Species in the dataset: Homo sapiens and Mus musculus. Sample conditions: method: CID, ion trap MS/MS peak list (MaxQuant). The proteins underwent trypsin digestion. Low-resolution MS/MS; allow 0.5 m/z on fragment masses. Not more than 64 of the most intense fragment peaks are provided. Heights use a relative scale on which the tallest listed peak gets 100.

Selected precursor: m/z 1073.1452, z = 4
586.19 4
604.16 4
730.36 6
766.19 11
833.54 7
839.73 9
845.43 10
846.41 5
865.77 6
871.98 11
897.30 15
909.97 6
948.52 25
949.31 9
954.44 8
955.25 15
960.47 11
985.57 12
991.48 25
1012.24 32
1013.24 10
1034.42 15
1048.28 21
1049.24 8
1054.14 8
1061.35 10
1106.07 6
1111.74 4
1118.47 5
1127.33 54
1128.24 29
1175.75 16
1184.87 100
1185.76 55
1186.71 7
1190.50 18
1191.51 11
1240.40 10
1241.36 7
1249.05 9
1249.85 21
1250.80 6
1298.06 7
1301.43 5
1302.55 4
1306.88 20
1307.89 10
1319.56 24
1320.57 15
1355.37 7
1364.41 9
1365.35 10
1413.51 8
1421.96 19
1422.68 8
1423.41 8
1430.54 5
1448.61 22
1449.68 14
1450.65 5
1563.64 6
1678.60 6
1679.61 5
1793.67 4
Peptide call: LAADEDDDDDDEEDDDEDDDDDDFDDEEAEEK[Carbamyl]APVKK
Probability: 0.15
Also possible: LAADEDDDDDDEEDDDEDDDDDDFDDEEAEEKAPVK[Carbamyl]K, probability 0.15
The fragments leave the site open.
Observed mass: 4288.552 Da
Fragment annotation for the first candidate:
y20++ 1184.87
y19++ 1127.33
y17++ 1012.24
y24+++ 948.52
y25+++ 991.48
b12+ 1319.56
b13+ 1448.61
y22++ or b23++ 1306.88
y24++ 1421.96
b11+ 1190.50
y20-H2O++ 1175.75
y15++ or b16++ 897.30
y26+++ 1034.42
b12+ iso1 1320.57
b13+ iso1 1449.68
y13++ 766.19
b11+ iso1 1191.51
b9+ 960.47
y21-H2O++ or b22-H2O++ 1240.40
b8+ 845.43
y21++ 1249.05
y23++ 1364.41
y16++ or y8-NH3+ 954.44
b15+ 1678.60
b14+ 1563.64
b7+ 730.36
y23+++ 909.97
b13-H2O+ 1430.54
b8+ iso1 846.41
b15+ iso1 1679.61
b16+ 1793.67